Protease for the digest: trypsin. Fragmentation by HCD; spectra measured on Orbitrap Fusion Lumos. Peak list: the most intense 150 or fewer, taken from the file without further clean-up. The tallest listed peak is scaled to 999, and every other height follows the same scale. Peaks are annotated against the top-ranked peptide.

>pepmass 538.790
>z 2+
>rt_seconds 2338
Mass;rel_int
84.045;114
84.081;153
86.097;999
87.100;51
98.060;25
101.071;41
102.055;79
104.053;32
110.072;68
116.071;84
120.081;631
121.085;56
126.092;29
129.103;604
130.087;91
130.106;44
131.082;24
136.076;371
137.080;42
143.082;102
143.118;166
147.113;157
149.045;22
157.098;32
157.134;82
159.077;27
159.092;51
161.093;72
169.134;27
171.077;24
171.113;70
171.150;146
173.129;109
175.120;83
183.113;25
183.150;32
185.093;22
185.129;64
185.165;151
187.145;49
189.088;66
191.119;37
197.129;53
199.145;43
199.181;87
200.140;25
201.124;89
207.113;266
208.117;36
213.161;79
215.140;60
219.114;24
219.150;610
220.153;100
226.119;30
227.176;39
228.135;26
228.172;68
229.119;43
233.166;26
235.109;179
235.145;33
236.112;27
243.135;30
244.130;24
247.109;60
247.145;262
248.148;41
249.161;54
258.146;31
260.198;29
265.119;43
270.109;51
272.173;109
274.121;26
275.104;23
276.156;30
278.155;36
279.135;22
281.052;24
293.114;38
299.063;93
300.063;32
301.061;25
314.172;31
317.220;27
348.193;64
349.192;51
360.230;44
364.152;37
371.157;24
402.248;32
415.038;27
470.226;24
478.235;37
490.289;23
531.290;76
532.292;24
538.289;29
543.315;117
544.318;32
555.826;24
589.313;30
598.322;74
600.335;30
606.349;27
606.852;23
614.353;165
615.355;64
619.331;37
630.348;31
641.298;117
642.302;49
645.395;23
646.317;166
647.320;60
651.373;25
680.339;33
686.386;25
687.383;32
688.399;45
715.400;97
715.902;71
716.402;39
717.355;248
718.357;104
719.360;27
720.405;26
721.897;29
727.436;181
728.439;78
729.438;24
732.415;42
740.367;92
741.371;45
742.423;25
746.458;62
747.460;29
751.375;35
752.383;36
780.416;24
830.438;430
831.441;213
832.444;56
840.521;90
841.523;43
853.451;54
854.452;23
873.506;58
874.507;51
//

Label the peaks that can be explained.
mz,ion
84.05,imm E-H2O
86.10,imm L/I
87.10,imm L/I M+1
102.06,imm E
120.08,imm F
121.09,imm F M+1
175.12,y1+
219.15,a2+
220.15,a2+ M+1
247.15,b2+
248.15,b2+ M+1
360.23,b3+
402.25,y3+
531.29,y4+
532.29,y4+ M+1
646.32,y5+
647.32,y5+ M+1
717.36,y6+
718.36,y6+ M+1
719.36,y6+ M+2
830.44,y7+
831.44,y7+ M+1
832.44,y7+ M+2

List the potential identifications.
FVLADEINR (confidence 99%)